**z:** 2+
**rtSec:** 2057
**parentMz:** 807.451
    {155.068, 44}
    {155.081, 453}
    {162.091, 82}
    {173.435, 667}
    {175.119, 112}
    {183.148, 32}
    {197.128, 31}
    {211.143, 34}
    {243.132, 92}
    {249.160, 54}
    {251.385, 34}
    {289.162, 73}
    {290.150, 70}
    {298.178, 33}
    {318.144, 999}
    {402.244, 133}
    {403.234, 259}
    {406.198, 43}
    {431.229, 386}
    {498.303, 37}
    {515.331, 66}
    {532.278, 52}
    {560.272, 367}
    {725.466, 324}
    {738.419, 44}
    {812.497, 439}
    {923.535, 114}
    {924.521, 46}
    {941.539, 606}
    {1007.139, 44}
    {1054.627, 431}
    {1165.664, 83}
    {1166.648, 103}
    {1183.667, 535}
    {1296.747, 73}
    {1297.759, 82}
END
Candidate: (+26.02)-AGYIEIESPIILNR, probability 90%
Mods: an acetaldehyde adduct on the N-terminus; Monoisotopic mass: 1612.8825 Da; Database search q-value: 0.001; Organism: Clostridioides difficile; Precursor neutral mass: 1612.887 Da; Stretches of unproven order: A1-G2, P9-I10
Fragment ions: b(3) (318.14); y(8) (941.54); y(10) (1183.67); b(2) (155.08); y(7) (812.50); y(9) (1054.63); b(4) (431.23); b(5) (560.27); y(6) (725.47); a(4) (403.23); y(3) (402.24); y(8)-H2O (923.54); y(1) (175.12); y(10)-NH3 (1166.65); internal-IE (243.13); y(10)-H2O (1165.66); y(11) iso1 (1297.76); y(2) (289.16); y(11) (1296.75); a(3) (290.15); y(4) (515.33); a(5) (532.28); y(8)-NH3 (924.52); internal-YIE (406.20); y(4)-NH3 (498.30); internal-PI (211.14); internal-SPI (298.18); internal-PI-CO (183.15)

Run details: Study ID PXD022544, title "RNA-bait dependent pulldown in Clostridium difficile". Sample species: Clostridioides difficile 630. Recorded for this sample: strain: 630; material: cell lysate; extract: RNA-bait pull-down eluate (streptavidin beads). Protease used: trypsin. Fragmentation by HCD; spectra measured on Orbitrap Fusion.